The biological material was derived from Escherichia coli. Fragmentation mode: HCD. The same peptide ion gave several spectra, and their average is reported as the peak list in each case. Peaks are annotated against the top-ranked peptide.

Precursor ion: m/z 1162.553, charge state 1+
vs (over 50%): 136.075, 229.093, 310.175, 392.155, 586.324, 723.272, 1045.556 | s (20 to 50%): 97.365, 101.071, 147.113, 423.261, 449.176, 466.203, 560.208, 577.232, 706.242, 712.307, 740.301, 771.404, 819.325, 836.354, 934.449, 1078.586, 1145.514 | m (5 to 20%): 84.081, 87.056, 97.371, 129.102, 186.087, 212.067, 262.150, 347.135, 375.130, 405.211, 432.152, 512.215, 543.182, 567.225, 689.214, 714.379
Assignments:
147.113 → y1
310.175 → y2
423.261 → y3
586.324 → y4
714.379 → y5
771.404 → y6
229.093 → b2
392.155 → b3
449.176 → b4
577.232 → b5
740.301 → b6
129.102 → y1-H2O
432.152 → b4-NH3
560.208 → b5-NH3
723.272 → b6-NH3
836.354 → b7-NH3
87.056 → a1
712.307 → a6
1145.514 → parent-NH3
186.087 → internal GQ
405.211 → internal QYL
512.215 → internal YGQY
84.081 → imm(K-NH3)
101.071 → imm(Q)
136.075 → imm(Y)
Peptide call: NNYGQYLYK
Conf.: secure
Chemical formula: C54H75N13O16 | Calculated monoisotopic mass: 1161.5455 Da | Bond coverage: 7 of 8 | Protein match: Glucose-1-phosphate thymidylyltransferase 1 (rfbA, P37744) | Species: Escherichia coli | Stretches of unproven order: none